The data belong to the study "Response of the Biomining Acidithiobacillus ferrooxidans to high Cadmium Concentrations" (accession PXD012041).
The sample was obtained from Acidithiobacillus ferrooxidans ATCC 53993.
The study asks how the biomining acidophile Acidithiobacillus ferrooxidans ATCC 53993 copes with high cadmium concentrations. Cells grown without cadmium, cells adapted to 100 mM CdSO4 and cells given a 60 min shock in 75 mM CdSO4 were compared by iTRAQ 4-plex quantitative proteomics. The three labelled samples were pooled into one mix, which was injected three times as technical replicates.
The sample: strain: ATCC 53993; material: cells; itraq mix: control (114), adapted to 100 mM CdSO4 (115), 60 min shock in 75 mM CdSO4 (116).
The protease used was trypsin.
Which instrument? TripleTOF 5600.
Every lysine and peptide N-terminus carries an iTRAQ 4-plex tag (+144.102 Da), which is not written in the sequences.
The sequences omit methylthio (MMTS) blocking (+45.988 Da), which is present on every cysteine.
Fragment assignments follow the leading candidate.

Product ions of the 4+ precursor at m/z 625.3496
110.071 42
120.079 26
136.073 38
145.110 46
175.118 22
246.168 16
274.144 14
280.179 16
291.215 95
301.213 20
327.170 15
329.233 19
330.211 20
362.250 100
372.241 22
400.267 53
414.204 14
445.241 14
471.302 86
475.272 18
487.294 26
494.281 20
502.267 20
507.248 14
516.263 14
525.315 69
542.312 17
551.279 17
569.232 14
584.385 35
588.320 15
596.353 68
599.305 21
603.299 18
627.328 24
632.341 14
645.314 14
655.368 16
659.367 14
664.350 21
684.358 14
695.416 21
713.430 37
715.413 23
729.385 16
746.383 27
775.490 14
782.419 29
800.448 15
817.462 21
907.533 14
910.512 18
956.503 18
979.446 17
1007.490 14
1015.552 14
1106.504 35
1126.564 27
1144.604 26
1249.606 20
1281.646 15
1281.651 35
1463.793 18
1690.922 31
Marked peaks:
y1 +K	291.215
y2 +A	362.250
y3 +Y	525.315
y4 +A	596.353
y5 +V	695.416
b2 +LA	329.233
b3 +A	400.267
b4 +A	471.302
b5 +L	584.385
b6 +E	713.430
b7 +S	800.448
b9 +QS	1015.552
b10 +E	1144.604
b11 +H	1281.651
b8-H2O	910.512
b10-H2O	1126.564
imm H	110.071
imm Y	136.073
whole tag	145.110
Matches:
#1 LAAALESQSEHPIAAGIVAYAK [99%]
Mods: only the fixed ones; Elemental formula: C107[13C]6H184N28[15N]2O33; Theoretical neutral mass: 2497.3784 Da; Share of listed intensity explained: 50%; Backbone bonds with an ion: 14 of 21; Species: Acidithiobacillus ferrooxidans